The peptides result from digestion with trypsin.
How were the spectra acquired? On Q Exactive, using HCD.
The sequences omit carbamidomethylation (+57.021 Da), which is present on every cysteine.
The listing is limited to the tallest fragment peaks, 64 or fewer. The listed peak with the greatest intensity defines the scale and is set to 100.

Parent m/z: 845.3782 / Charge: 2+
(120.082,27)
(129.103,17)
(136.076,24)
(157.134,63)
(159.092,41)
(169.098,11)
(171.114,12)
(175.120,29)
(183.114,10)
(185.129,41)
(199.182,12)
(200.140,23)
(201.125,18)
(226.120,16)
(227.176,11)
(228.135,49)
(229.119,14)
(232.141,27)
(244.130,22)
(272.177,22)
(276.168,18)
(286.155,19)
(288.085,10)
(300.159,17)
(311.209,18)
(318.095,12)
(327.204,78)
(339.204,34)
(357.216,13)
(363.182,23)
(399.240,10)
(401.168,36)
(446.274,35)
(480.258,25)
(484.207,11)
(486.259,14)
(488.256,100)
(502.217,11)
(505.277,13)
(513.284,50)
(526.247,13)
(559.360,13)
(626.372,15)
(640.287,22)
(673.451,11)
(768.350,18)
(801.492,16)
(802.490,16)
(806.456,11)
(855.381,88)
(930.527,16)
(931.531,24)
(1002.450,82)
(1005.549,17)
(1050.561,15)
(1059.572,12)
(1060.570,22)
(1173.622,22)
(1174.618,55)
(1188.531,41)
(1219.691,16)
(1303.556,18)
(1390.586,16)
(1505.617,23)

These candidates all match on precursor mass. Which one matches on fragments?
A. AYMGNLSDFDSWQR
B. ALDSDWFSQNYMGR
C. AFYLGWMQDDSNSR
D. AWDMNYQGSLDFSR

The answer is B.

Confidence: confident
Peak identities: 175.120: y1 | 232.141: y2 | 363.182: y3 | 526.247: y4 | 640.287: y5 | 768.350: y6 | 855.381: y7 | 1002.450: y8 | 1188.531: y9 | 1303.556: y10 | 1390.586: y11 | 1505.617: y12 | 185.129: b2 | 300.159: b3 | 502.217: b5 | 484.207: b5-H2O | 157.134: a2 | 318.095: internal DSD | 120.082: immonium F | 136.076: immonium Y | 159.092: immonium W